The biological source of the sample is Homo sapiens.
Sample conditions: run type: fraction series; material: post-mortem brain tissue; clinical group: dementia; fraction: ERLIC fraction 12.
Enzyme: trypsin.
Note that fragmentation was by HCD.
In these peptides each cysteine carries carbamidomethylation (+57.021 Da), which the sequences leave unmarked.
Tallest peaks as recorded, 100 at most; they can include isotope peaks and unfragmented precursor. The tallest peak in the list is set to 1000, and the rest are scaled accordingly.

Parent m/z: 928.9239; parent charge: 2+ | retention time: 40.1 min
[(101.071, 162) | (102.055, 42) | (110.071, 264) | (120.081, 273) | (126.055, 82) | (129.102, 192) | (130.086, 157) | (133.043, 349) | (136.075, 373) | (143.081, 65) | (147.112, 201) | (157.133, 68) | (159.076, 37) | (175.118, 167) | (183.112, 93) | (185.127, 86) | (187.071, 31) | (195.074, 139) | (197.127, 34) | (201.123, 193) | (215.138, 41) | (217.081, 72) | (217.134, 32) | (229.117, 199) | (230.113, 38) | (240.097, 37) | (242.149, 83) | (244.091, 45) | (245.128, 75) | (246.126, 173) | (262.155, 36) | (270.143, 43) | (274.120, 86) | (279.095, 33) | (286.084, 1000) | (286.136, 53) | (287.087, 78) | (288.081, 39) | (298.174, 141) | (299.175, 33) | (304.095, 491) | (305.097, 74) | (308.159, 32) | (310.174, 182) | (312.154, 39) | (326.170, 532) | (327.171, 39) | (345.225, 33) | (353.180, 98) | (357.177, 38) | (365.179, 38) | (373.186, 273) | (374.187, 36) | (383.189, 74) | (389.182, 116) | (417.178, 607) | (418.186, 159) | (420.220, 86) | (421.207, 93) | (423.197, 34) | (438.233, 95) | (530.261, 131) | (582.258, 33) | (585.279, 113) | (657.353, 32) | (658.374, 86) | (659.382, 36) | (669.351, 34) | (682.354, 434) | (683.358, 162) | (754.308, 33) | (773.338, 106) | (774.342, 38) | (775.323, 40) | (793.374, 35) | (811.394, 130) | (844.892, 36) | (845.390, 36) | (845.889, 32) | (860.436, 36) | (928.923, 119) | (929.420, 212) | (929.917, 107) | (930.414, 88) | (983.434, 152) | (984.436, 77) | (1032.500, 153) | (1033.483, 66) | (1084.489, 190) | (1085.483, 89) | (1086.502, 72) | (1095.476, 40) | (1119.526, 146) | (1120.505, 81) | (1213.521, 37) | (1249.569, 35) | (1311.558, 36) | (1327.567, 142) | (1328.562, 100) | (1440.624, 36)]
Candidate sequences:
- [Acetyl]-TCLLNETGDEPFQYK, very high
Theoretical neutral mass: 1855.8298 Da
Precursor mass error: +1.8 ppm
Backbone bonds with an ion: 11 of 14
Taxon: Homo sapiens
Residues whose order the peaks leave open: T1-C2, G8-D9, P11-F12
Fragment annotation: 101.071 = Imm-Q; 102.055 = Imm-E; 120.081 = Imm-F; 129.102 = y1-H2O; 130.086 = y1-NH3; 133.043 = Imm-C(cam); 136.075 = Imm-Y; 147.112 = y1; 159.076 = internal TG; 217.134 = internal PF-CO; 244.091 = internal NE; 245.128 = internal PF; 246.126 = internal CL-CO; 274.120 = internal CL; 286.084 = b2-H2O; 287.087 = b2-H2O iso1; 304.095 = b2; 305.097 = b2 iso1; 310.174 = y2; 357.177 = internal LNE; 373.186 = internal PFQ; 374.187 = internal PFQ iso1; 389.182 = a3; 417.178 = b3; 418.186 = b3 iso1; 420.220 = y3-H2O; 421.207 = y3-NH3; 438.233 = y3; 530.261 = b4; 682.354 = y5; 683.358 = y5 iso1; 773.338 = b6; 774.342 = b6 iso1; 811.394 = y6; 928.923 = prec 2+; 929.420 = prec 2+ iso1; 929.917 = prec 2+ iso2; 930.414 = prec 2+ iso3; 983.434 = y8; 984.436 = y8 iso1; 1084.489 = y9; 1085.483 = y9 iso1; 1213.521 = y10; 1327.567 = y11; 1328.562 = y11 iso1